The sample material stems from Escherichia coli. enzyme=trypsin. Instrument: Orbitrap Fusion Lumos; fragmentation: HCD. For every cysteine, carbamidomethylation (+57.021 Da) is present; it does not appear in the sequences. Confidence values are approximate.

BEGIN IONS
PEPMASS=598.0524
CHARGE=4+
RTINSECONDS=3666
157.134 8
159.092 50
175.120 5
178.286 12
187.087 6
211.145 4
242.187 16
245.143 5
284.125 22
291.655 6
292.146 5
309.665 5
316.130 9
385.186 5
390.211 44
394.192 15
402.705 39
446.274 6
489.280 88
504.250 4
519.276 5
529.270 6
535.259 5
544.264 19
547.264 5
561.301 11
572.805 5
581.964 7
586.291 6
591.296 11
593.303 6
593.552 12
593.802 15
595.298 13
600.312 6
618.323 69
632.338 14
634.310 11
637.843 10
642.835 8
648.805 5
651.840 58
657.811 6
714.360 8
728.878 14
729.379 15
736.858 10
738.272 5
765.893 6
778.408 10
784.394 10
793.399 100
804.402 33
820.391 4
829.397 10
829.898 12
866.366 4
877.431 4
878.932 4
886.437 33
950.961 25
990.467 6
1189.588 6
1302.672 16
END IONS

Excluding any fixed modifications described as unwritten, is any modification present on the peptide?
Negative.

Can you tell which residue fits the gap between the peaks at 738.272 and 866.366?
The peaks are 128.094 apart, matching lysine (K) with residue mass 128.095.

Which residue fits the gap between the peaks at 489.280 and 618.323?
The separation is 129.043, consistent with glutamate (E) at residue mass 129.043.

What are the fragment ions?
m/z 175.120: y1+
m/z 390.211: y3+
m/z 489.280: y4+
m/z 245.143: y4++
m/z 618.323: y5+
m/z 309.665: y5++
m/z 804.402: y6+
m/z 402.705: y6++
m/z 990.467: y8+
m/z 544.264: y9++
m/z 738.272: b7+
m/z 866.366: b8+
m/z 1189.588: b11+
m/z 595.298: b11++
m/z 1302.672: b12+
m/z 651.840: b12++
m/z 728.878: b14++
m/z 793.399: b15++
m/z 529.270: b15+++
m/z 886.437: b16++
m/z 591.296: b16+++
m/z 950.961: b17++
m/z 634.310: b17+++
m/z 600.312: y5-H2O+
m/z 394.192: y6-NH3++
m/z 535.259: y9-H2O++
m/z 586.291: b11-H2O++
m/z 642.835: b12-H2O++
m/z 784.394: b15-H2O++
m/z 877.431: b16-H2O++
m/z 593.552: prec-H2O++++
m/z 593.802: prec-NH3++++
m/z 211.145: internal PI
m/z 284.125: internal PGE
m/z 316.130: internal EW
m/z 159.092: W immonium
m/z 729.379: b14++ isotope

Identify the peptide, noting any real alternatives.
1) ASPHDDDKPILLPGEWEVNTR | confident

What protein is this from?
Hydroxycarboxylate dehydrogenase B (hcxB, P58409), residues 300 to 320 (shared; other genes: 1).

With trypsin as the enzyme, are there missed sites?
Missed cleavages: none.